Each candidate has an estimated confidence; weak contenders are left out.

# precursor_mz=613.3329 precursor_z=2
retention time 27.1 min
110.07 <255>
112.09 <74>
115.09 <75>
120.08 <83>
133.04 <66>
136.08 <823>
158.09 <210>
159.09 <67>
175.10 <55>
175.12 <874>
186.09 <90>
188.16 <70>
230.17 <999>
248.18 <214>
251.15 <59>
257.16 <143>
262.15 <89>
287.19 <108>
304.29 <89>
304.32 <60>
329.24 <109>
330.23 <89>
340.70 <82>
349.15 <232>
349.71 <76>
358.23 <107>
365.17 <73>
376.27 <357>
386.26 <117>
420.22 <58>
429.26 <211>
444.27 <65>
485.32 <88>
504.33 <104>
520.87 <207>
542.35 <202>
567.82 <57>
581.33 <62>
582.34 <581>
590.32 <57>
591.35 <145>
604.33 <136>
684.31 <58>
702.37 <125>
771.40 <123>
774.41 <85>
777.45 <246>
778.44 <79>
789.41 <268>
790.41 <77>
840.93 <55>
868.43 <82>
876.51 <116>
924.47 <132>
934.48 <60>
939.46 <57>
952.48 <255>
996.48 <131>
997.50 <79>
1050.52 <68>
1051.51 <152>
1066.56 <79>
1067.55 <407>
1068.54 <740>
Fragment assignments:
175.12	y1
684.31	y5
868.43	y7
939.46	y8
287.19	b1
358.23	b2
429.26	b3
542.35	b4
702.37	b5
789.41	b6
952.48	b7
158.09	y1-NH3
257.16	y2-NH3
420.22	y3-NH3
771.40	b6-H2O
934.48	b7-H2O
330.23	a2
604.33	p-H2O^2+
112.09	Imm-R-NH3
133.04	Imm-C(cam)
136.08	Imm-Y
230.17	cleaved tag
Top hit: [+229.1629]-GAAIC[+57.0215]SYVR (prob. 99%)
Mods: a TMT 6/10/11-plex tag on the N-terminus and carbamidomethylation on C5
Error: +2.0 ppm
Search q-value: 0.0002
Protein match: Alpha-1,3/1,6-mannosyltransferase ALG2 (Alg2, A6KJG8)
Location: 85-93
Order not shown by the fragments: none

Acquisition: Biological source: Rattus norvegicus. Conditions of this sample: material: adenohypophysis; multiplexed conditions: negative control and GnRH (gonadorelin) treated. Enzymatic digestion was performed using trypsin. Instrument: Q Exactive HF, HCD.